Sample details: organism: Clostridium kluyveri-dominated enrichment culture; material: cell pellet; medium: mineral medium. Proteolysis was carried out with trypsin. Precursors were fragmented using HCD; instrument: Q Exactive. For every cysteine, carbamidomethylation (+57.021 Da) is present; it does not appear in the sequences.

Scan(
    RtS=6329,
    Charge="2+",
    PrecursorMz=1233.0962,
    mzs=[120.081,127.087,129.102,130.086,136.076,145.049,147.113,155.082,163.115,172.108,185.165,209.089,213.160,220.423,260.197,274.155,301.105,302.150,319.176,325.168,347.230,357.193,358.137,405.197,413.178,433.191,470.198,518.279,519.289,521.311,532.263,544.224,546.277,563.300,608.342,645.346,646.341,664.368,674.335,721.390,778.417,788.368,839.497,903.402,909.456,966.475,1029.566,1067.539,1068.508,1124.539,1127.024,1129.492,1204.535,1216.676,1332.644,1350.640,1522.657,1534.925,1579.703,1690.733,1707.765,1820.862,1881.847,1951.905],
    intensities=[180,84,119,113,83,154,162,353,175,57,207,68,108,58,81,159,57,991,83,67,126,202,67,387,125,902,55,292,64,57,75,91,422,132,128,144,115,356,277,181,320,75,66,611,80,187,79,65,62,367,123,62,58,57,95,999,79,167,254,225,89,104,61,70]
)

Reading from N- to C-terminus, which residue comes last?
K = lysine.

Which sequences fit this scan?
VIPGFMIQGGDPEGTGMGGPGYSIK [0.99]

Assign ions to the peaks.
Imm-F at 120.081 | int PG-CO at 127.087 | y1-H2O at 129.102 | y1-NH3 at 130.086 | Imm-Y at 136.076 | y1 at 147.113 | int PG at 155.082 | a2 at 185.165 | b2 at 213.160 | y2 at 260.197 | int PGF at 302.150 | y3 at 347.230 | int QGGD at 358.137 | int PGFM at 433.191 | int PGFMI at 546.277 | b6 at 645.346 | y6 at 664.368 | int PGFMIQ at 674.335 | y7 at 721.390 | y8 at 778.417 | y9 at 909.456 | y10 at 966.475 | y11 at 1067.539 | y12 at 1124.539 | y23++ at 1127.024 | y14-H2O at 1332.644 | y14 at 1350.640 | y17 at 1579.703 | y18-NH3 at 1690.733 | y18 at 1707.765 | y19 at 1820.862 | b20-NH3 at 1881.847 | y20 at 1951.905